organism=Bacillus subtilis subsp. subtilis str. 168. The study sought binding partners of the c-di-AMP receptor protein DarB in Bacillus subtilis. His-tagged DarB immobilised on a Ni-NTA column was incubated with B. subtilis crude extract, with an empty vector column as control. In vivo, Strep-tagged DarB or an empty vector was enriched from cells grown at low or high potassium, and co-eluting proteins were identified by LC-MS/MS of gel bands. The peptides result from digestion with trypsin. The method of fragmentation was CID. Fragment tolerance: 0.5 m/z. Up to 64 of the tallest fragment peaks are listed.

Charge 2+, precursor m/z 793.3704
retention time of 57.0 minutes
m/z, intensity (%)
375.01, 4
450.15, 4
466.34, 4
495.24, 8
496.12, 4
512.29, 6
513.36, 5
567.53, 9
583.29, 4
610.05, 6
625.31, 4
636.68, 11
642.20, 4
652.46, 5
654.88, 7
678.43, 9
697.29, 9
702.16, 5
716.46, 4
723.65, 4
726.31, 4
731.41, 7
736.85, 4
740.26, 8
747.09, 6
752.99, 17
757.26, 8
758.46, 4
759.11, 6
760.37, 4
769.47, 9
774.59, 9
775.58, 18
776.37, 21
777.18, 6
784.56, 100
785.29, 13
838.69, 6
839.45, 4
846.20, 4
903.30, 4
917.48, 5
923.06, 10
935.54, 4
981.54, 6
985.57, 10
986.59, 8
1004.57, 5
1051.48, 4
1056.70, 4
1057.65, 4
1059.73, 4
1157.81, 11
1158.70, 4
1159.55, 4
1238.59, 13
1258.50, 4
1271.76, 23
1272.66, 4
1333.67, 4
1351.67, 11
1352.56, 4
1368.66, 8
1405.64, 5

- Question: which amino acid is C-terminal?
  The residue is lysine (K).

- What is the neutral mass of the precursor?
  By the relation M = (m/z − 1.00728) × 2, M is 1584.726 Da.

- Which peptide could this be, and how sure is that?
  QWNTAM[+15.9949]DASYAIAK
Conf.: 0.99

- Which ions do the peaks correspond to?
  512.29 [b4-H2O], 583.29 [b5-H2O], 636.68 [y12 2+], 652.46 [y6], 723.65 [y7], 731.41 [b6-NH3], 784.56 [precursor-H2O 2+], 785.29 [precursor-NH3 2+], 838.69 [y8], 917.48 [b8-NH3], 985.57 [y9], 1004.57 [b9-NH3], 1056.70 [y10], 1157.81 [y11], 1158.70 [y11 13C], 1238.59 [b11-NH3], 1271.76 [y12], 1272.66 [y12 13C], 1351.67 [b12-NH3], 1352.56 [b12-NH3 13C], 1368.66 [b12]